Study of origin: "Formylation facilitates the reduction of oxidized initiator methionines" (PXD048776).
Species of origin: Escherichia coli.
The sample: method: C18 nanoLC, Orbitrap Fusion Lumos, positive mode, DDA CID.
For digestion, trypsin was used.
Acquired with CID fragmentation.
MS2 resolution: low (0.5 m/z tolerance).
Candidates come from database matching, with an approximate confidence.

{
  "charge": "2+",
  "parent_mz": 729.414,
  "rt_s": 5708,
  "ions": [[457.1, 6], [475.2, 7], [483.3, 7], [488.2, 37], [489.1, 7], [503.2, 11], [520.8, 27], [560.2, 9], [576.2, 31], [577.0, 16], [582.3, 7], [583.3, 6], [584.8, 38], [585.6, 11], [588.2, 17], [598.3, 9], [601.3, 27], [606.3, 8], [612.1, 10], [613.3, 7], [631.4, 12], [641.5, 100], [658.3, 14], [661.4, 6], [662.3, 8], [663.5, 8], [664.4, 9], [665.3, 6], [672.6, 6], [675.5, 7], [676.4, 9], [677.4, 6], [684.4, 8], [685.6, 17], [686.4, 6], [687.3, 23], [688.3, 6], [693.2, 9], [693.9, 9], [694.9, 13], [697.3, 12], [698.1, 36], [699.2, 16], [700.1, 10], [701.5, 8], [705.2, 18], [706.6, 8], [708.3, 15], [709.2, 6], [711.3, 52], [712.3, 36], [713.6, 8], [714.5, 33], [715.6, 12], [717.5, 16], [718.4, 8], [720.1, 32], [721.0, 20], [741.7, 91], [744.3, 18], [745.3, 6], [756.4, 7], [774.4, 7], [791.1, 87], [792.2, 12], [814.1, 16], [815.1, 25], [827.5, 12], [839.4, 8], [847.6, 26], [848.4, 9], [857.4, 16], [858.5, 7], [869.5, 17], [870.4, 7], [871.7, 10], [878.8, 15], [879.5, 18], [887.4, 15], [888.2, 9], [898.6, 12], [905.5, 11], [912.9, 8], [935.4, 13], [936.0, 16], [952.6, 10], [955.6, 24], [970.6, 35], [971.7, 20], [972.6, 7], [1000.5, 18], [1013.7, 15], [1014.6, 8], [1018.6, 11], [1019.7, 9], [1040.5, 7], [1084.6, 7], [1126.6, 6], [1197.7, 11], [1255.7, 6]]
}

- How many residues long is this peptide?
  Length: 13 residues.

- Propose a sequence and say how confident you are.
  TTEIDAILLNLNK
Chance of being right: 99%
Runners-up: none close

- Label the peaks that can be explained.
  488.2 y4; 489.1 y4 isotope; 560.2 b5; 601.3 y5; 714.5 y6; 715.6 y6 isotope; 720.1 precursor-18(2+); 744.3 b7; 745.3 b7 isotope; 827.5 y7; 839.4 b8-18; 857.4 b8; 858.5 b8 isotope; 898.6 y8; 952.6 b9-18; 970.6 b9; 971.7 b9 isotope; 1013.7 y9; 1014.6 y9 isotope; 1084.6 b10; 1126.6 y10; 1197.7 b11; 1255.7 y11

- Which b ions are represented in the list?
  b5, b7, b8, b9, b10 and b11.